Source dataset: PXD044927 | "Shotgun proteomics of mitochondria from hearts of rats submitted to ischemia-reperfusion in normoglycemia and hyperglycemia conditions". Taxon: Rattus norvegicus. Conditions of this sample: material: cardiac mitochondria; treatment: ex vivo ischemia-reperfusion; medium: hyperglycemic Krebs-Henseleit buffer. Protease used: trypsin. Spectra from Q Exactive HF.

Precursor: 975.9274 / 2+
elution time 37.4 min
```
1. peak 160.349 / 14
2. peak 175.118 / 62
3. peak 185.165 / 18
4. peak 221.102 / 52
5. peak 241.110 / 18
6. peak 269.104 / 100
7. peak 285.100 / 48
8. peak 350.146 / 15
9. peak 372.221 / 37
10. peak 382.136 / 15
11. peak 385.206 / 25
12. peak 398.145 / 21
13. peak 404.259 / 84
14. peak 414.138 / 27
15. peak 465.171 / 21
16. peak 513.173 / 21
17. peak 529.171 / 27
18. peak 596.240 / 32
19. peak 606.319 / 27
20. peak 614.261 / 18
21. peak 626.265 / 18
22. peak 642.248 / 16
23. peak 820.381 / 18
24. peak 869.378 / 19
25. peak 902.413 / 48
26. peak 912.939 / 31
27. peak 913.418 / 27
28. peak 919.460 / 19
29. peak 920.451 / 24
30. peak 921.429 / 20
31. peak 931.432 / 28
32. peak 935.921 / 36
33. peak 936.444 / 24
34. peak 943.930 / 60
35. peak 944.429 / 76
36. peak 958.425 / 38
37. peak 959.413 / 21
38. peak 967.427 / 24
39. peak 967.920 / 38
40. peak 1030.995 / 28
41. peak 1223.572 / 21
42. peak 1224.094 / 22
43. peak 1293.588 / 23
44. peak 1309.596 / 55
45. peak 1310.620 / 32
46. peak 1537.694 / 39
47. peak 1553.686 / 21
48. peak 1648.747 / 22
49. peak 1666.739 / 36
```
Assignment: M[+15.9949]HEDINEEW[+31.9898]ISDKTR (85%)
PTMs: oxidation on M1 and dioxidation on W9 | Molecular formula: C80H123N23O32S | Calculated mass: 1949.8425 Da | Intensity explained: 55% | Bonds covered: 8 of 14 | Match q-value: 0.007 | Protein's organism: Rattus norvegicus | Observed mass: 1949.840 Da | Stretches of unproven order: N6-I10, S11-D12, K13-T14
Fragment matches: {"175.118": "y(1)", "404.259": "y(3)", "606.319": "y(5)", "1309.596": "y(10)", "1537.694": "y(12)", "1666.739": "y(13)", "902.413": "y(14)^2", "285.100": "b(2)", "414.138": "b(3)", "529.171": "b(4)", "642.248": "b(5)", "919.460": "y(7)-18", "920.451": "y(7)-17", "1648.747": "y(13)-18", "221.102": "b(2)-64", "350.146": "b(3)-64", "465.171": "b(4)-64", "614.261": "a(5)", "943.930": "precursor-64^2", "967.427": "precursor-17^2", "382.136": "int. HED", "944.429": "precursor-64^2 13C", "967.920": "precursor-17^2 13C"}